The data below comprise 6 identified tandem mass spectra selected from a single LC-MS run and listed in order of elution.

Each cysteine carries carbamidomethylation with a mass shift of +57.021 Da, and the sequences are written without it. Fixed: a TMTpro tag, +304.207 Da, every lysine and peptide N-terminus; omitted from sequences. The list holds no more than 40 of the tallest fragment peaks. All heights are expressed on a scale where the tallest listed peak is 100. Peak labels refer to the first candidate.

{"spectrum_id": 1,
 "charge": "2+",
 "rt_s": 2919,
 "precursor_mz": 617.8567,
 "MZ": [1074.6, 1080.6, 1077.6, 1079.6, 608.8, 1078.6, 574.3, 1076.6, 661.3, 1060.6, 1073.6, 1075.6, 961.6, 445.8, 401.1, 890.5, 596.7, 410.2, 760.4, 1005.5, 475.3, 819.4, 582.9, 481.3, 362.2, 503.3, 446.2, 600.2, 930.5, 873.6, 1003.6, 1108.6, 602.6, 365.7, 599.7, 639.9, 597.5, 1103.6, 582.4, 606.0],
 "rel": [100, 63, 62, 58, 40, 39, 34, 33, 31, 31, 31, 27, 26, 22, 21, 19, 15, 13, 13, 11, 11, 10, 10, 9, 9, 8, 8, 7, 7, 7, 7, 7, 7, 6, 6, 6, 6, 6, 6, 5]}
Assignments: y6 at 574.3; y8 +GE at 760.4; y9 +L at 873.6; b1 +G at 362.2; b2 +L at 475.3; b4 +GE at 661.3; b6 +SA at 819.4; b7 +A at 890.5; b8 +A at 961.6; b9 +V at 1060.6; prec-H2O++ at 608.8
ID: GLGESAAAVR
Confidence: 99%
Explained intensity: 28%; Species: Streptomyces formicae

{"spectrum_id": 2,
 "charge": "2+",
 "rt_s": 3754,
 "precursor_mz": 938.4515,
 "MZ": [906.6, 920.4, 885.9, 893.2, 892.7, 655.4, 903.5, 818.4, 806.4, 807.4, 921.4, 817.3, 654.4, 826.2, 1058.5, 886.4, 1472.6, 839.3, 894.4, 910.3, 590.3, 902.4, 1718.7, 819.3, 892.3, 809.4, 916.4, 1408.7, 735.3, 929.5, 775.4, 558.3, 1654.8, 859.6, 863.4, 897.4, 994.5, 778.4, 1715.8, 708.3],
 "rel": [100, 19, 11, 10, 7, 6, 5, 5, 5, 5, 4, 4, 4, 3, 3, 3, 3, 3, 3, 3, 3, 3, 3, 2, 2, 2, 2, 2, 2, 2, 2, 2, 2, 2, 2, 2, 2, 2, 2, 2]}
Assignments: y12 at 1472.6; b3 +VGE at 590.3; b5 +LD at 818.4; b5 13C at 819.3
ID: VGELDEEM[Oxidation]VYESR
Confidence: 90%
Explained intensity: 5%

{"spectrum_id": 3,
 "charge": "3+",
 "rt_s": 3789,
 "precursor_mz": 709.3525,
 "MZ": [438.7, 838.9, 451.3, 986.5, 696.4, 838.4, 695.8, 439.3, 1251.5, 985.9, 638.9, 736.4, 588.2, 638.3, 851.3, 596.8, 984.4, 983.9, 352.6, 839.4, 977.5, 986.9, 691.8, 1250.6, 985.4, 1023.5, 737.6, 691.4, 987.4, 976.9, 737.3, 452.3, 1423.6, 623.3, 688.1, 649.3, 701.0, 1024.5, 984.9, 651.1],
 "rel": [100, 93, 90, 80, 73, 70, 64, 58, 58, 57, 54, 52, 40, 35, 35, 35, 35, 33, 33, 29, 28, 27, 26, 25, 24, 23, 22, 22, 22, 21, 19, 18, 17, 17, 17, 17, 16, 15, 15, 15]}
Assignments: y3 +YLR at 451.3; y5 +GD at 623.3; y6 +I at 736.4; y7 +D at 851.3; y9 +GD at 1023.5; y12 +AGV at 1250.6; b4++ at 352.6; b6++ +GD at 438.7; b11++ at 638.3; b12++ +D at 695.8; b15++ +IGD at 838.9; b17++ +YL at 976.9; b8-H2O at 986.5; y3 13C at 452.3; y6 13C at 737.3; y9 13C at 1024.5
ID: ARGDGDAGVGDDIGDYLR
Confidence: 90%
Explained intensity: 47%; Species: Streptomyces formicae

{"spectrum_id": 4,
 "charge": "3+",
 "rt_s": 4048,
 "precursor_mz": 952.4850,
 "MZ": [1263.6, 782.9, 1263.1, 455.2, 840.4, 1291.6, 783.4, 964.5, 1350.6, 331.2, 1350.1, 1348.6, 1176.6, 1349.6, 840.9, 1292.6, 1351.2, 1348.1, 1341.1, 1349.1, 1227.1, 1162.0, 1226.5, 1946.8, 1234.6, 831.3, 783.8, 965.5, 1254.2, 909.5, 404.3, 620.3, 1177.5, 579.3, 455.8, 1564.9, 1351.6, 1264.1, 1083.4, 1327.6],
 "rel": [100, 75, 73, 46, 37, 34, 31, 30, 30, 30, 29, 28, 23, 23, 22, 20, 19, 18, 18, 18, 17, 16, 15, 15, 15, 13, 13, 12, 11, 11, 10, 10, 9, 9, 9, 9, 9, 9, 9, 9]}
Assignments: y3 +GVR at 331.2; y8 at 909.5; y8++ at 455.2; y15 at 1564.9; y15++ at 782.9; y16++ +D at 840.4; y21++ at 1083.4; y23++ +SA at 1162.0; y24++ +E at 1226.5; b1 +V at 404.3; b3 +ES at 620.3; b7 at 964.5; b9 +PD at 1176.6; b11 +DG at 1348.6; b17 at 1946.8; b22++ at 1263.6; b24++ +GV at 1341.1; b22-H2O++ at 1254.2; b10 or b23++ at 1291.6; b7 13C at 965.5; b9 13C at 1177.5
ID: VESASGEPDDGAAEVLDRPLPDGVR
Confidence: 90%
Explained intensity: 59%; Species: Streptomyces formicae

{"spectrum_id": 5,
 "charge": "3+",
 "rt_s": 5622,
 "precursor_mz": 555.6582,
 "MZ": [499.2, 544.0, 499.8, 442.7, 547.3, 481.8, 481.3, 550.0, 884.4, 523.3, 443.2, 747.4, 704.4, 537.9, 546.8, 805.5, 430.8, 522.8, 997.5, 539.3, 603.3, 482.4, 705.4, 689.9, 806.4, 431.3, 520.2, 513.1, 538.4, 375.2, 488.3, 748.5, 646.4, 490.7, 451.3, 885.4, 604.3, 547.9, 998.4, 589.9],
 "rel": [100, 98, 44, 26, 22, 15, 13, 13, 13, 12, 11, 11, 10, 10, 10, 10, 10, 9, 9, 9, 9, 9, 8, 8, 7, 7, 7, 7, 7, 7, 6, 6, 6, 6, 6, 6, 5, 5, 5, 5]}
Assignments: y3 +SLR at 375.2; y4 +L at 488.3; y5 +D at 603.3; y6 +T at 704.4; y7 +T at 805.5; b4 at 747.4; b5++ +L at 430.8; b6++ +T at 481.8; b7-H2O++ at 522.8; prec-H2O+++ at 550.0; b4 13C at 748.5
ID: LPTMLTTDLSLR
Confidence: 90%
Explained intensity: 18%; Species: Streptomyces formicae

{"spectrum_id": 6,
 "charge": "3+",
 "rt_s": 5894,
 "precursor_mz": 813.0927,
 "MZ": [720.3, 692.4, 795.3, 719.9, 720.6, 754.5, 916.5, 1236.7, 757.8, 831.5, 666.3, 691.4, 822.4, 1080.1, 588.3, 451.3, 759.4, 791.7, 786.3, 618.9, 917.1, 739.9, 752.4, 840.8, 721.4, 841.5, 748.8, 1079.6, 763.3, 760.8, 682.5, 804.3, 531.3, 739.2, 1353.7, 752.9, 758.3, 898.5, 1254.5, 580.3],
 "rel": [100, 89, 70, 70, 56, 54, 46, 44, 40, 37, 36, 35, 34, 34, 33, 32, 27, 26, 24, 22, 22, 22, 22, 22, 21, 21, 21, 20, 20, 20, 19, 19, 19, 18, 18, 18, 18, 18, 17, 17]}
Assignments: y4 at 531.3; y5 +G at 588.3; y8 +GSV at 831.5; b4 at 822.4; b11++ at 754.5; b12-H2O++ at 795.3; b15-H2O++ at 916.5
ID: ETWTPGAVFDVVGSVGQVER
Confidence: 90%
Explained intensity: 23%; Species: Streptomyces formicae

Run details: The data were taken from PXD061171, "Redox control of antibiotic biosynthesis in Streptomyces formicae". Sample organism: Streptomyces formicae. Recorded for this sample: material: whole-cell biomass; medium: SFM agar; time: 5 days growth. For digestion, trypsin was used. The mass spectrometer used was Orbitrap Eclipse, with CID as the fragmentation method. Fragment masses are of low resolution, good to about 0.5 m/z.